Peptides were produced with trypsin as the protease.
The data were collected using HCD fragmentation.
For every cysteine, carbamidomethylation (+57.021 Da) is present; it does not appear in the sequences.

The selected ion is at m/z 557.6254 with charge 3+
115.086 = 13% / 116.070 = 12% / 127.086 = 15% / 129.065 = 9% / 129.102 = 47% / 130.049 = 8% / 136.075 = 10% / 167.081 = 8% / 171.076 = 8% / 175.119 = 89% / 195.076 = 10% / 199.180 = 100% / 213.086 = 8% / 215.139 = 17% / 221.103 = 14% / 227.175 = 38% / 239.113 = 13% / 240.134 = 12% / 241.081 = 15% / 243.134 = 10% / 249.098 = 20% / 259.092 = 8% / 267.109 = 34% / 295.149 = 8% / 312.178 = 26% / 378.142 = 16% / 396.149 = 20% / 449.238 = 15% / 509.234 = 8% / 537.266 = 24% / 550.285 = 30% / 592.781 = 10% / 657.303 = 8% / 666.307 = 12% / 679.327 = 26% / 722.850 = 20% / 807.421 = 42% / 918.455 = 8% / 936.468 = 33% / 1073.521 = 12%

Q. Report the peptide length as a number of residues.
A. Residue count: 13.

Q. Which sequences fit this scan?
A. ILLEEHEKETHHR
Chance of being right: 99%

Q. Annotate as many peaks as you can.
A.
mz,ion
175.119,y1
312.178,y2
449.238,y3
550.285,y4
679.327,y5
807.421,y6
936.468,y7
1073.521,y8
537.266,y8^2
666.307,y10^2
722.850,y11^2
227.175,b2
295.149,y2-NH3
918.455,y7-H2O
592.781,y9-H2O^2
657.303,y10-H2O^2
199.180,a2
215.139,int. LE-CO
221.103,int. TH-H2O
239.113,int. TH
241.081,int. EE-H2O
243.134,int. LE
249.098,int. EH-H2O
259.092,int. EE
267.109,int. EH
378.142,int. EEH-H2O
396.149,int. EEH
509.234,int. LEEH